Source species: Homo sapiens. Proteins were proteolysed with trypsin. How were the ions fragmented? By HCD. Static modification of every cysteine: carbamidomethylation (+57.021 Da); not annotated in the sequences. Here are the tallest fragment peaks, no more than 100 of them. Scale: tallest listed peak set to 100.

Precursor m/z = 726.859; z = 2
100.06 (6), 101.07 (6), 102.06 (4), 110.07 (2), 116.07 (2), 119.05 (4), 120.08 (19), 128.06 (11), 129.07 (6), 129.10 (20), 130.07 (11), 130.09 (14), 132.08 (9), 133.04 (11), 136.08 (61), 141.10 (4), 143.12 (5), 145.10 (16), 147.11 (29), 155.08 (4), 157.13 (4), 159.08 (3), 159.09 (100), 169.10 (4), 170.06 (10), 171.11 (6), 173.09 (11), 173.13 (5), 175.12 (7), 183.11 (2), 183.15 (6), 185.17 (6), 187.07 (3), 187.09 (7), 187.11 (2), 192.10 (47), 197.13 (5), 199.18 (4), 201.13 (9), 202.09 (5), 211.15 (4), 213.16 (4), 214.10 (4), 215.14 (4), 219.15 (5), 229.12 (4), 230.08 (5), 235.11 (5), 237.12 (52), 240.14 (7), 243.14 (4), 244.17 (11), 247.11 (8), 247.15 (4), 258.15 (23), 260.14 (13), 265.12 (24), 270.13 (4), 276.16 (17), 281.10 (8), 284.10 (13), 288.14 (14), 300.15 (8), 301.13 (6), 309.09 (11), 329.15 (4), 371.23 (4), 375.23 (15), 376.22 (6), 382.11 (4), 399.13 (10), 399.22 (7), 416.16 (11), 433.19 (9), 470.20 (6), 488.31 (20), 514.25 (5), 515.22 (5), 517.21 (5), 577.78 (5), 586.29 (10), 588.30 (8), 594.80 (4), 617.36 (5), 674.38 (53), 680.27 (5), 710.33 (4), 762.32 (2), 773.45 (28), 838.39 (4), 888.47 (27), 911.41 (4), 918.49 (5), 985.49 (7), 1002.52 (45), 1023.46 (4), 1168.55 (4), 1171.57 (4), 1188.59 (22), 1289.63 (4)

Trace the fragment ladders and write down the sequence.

The precursor sits at m/z 726.859 with charge 2+, so the neutral mass is 1451.703 Da.

Beginning at water plus a proton (19.018), read the y ions from the C-terminus:
y1 147.11: +128.09 = K
y2 276.16: +129.05 = E
y3 375.23: +99.07 = V
y4 488.31: +113.08 = L/I
y5 617.36: +129.05 = a mass that would fit E
y6 674.38: +57.02 = G
y7 773.45: +99.07 = V
y8 888.47: +115.02 = D
y9 1002.52: +114.05 = N
y10 1188.59: +186.07 = W
Delta (MH+ - last y): 264.12 = a gap that fits T + Y (order open)

The b series is read from the N-terminus and starts from a proton (1.007):
b2 265.12: +264.11 = a gap that fits T + Y (order open)
b 680.27: +415.15 = residues left unassigned

These steps get as far as [gap 264.11]WNDVG[gap 129.05]LVEK, leaving the gaps open. I and L are not distinguished.

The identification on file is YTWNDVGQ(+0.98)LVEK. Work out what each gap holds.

YT accounts for the 264.11 gap (calc. 264.111).
Q(+0.98) accounts for the 129.05 gap (calc. 129.043).
The whole peptide comes to 1451.693 Da, against 1451.703 measured.

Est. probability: 0.99
Identified fragments: imm. E = 102.06, y1-H2O+ = 129.10, y1-NH3+ = 130.09, imm. Y = 136.08, y1+ = 147.11, imm. W = 159.09, LV-CO internal = 185.17, GQ(+0.98) internal = 187.07, VE-CO internal = 201.13, LV internal = 213.16, Q(+0.98)L-CO internal = 215.14, VE internal = 229.12, ND internal = 230.08, a2+ = 237.12, Q(+0.98)L internal = 243.14, b2-H2O+ = 247.11, y2-H2O+ = 258.15, TW-CO internal = 260.14, b2+ = 265.12, TW-H2O internal = 270.13, y2+ = 276.16, TW internal = 288.14, GQ(+0.98)L internal = 300.15, WN internal = 301.13, NDV internal = 329.15, y3+ = 375.23, VGQ(+0.98)L internal = 399.22, WND internal = 416.16, b3-H2O+ = 433.19, y4+ = 488.31, TWND internal = 517.21, y10-NH3++ = 586.29, y5+ = 617.36, y6+ = 674.38, b5+ = 680.27, b6-NH3+ = 762.32, y7+ = 773.45, y8+ = 888.47, y9-NH3+ = 985.49, y9+ = 1002.52, y10-NH3+ = 1171.57, y10+ = 1188.59